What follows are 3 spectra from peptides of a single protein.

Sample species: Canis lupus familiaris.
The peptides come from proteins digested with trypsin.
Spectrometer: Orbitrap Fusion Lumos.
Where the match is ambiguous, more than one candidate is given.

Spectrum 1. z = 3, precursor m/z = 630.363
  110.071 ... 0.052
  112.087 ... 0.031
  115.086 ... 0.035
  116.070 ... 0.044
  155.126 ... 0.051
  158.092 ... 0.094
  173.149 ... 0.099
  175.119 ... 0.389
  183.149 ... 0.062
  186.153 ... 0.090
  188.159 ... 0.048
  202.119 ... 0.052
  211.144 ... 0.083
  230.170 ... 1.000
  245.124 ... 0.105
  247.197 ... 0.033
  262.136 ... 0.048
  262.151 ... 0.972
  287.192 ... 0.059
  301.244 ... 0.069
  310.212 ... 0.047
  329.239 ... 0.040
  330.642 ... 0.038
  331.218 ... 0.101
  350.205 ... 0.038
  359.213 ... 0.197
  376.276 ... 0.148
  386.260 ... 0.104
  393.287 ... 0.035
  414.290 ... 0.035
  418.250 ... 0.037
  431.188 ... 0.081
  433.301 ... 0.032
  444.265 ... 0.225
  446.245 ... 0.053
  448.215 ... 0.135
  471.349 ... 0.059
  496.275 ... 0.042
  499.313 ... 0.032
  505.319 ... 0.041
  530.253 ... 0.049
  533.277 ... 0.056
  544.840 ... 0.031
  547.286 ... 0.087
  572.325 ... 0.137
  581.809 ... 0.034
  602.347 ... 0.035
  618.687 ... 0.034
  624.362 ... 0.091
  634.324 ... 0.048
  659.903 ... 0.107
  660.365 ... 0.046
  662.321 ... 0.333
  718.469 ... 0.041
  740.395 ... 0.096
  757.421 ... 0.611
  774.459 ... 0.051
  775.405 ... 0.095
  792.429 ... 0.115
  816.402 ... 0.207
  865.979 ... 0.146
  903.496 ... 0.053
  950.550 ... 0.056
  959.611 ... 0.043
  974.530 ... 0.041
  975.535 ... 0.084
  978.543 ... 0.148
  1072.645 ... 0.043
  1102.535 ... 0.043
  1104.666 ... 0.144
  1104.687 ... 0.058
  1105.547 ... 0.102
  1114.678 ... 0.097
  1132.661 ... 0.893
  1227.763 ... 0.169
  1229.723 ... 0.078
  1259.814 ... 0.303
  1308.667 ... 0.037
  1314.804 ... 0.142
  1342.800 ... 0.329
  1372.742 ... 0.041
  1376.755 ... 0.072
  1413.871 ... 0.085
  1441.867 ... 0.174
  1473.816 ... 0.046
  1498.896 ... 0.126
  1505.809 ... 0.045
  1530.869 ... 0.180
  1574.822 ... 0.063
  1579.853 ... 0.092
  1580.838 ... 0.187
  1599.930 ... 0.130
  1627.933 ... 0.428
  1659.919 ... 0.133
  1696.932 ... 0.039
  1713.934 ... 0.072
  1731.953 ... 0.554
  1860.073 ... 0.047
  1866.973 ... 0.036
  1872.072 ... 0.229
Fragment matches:
* 175.119 = y1
* 262.151 = y2
* 448.215 = y4
* 547.286 = y5
* 660.365 = y6
* 757.421 = y7
* 1114.678 = y8
* 1227.763 = y9
* 1530.869 = y12
* 359.213 = b1
* 446.245 = b2
* 533.277 = b3
* 662.321 = b4
* 775.405 = b5
* 1132.661 = b6
* 1229.723 = b7
* 1342.800 = b8
* 1441.867 = b9
* 1498.896 = b10
* 1627.933 = b11
* 158.092 = y1-NH3
* 245.124 = y2-NH3
* 431.188 = y4-NH3
* 530.253 = y5-NH3
* 740.395 = y7-NH3
* 331.218 = a1
* 418.250 = a2
* 634.324 = a4
* 1104.666 = a6
* 1314.804 = a8
* 1413.871 = a9
* 1599.930 = a11
* 624.362 = precursor-H2O+++
* 183.149 = int(PL-CO)
* 211.144 = int(PL)
* 310.212 = int(PLV)
* 471.349 = int(LK[TMT6plex])
* 496.275 = int(PLVGE)
* 112.087 = immonium R-NH3
* 230.170 = cleaved tag
Hits: {"[TMT6plex]-ESSELK[TMT6plex]PLVGESR": 0.99}

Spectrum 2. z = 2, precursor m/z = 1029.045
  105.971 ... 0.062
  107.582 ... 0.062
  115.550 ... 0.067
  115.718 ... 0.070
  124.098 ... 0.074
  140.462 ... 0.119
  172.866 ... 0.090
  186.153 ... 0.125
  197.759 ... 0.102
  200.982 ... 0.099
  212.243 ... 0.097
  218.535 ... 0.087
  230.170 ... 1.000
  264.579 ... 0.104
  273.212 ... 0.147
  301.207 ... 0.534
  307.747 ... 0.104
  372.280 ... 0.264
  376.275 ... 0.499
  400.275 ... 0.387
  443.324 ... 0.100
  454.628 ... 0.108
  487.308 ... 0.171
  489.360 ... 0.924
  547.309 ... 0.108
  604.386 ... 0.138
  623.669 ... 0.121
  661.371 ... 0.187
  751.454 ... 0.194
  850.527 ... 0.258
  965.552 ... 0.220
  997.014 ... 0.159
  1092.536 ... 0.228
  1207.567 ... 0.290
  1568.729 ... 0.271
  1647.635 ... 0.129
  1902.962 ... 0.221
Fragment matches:
* 376.275 = y1
* 489.360 = y2
* 604.386 = y3
* 751.454 = y4
* 850.527 = y5
* 965.552 = y6
* 301.207 = b1
* 400.275 = b2
* 487.308 = b3
* 661.371 = b5
* 1092.536 = b9
* 1207.567 = b10
* 1568.729 = b13
* 273.212 = a1
* 372.280 = a2
* 230.170 = cleaved tag
Hits: {"[TMT6plex]-AVSSSTSQDDVFDLK[TMT6plex]": 0.99}

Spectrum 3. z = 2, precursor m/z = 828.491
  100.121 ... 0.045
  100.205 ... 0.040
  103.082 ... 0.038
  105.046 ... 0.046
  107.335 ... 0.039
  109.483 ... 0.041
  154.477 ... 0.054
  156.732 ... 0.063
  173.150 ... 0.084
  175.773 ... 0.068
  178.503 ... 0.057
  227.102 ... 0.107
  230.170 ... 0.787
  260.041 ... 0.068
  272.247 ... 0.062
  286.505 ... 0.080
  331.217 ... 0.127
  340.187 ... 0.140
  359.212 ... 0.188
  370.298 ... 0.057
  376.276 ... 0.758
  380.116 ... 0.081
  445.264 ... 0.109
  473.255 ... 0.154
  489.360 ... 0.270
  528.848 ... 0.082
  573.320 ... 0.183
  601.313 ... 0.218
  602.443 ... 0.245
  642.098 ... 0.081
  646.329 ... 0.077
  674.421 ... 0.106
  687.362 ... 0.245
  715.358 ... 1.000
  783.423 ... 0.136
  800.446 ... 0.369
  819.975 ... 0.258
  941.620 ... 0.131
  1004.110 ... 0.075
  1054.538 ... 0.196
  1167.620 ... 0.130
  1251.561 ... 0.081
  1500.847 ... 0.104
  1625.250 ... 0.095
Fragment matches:
* 376.276 = y1
* 489.360 = y2
* 602.443 = y3
* 941.620 = y6
* 359.212 = b1
* 473.255 = b2
* 601.313 = b3
* 715.358 = b4
* 1054.538 = b7
* 1167.620 = b8
* 331.217 = a1
* 445.264 = a2
* 573.320 = a3
* 687.362 = a4
* 819.975 = precursor-NH3++
* 227.102 = int(PE)
* 340.187 = int(IPE)
* 230.170 = cleaved tag
Hits: {"[TMT6plex]-ENQNIPEILK[TMT6plex]": 0.98}

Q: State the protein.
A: Vacuolar protein sorting 13 homolog C (VPS13C, A0A8C0MZ44).